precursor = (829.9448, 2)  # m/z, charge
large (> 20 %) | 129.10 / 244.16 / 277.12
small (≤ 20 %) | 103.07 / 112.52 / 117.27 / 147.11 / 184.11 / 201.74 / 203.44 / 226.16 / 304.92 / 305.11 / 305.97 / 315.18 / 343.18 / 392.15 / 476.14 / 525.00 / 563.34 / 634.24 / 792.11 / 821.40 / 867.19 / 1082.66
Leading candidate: (+26)-DYSGQGVVKLDVQPK
Posterior probability: 0.40
Annotation: 244.16 y2 | 277.12 a2 | 129.10 y1-H2O | 305.11 b2 | 634.24 b6 | 1082.66 y10 | 226.16 y2-H2O | 147.11 y1 | 392.15 b3

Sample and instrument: Sample from Homo sapiens. Sample conditions: run type: fraction series; material: kidney cortex biopsy, pooled; fraction: gel slice 12. Protease: trypsin. Data were collected on Q Exactive HF.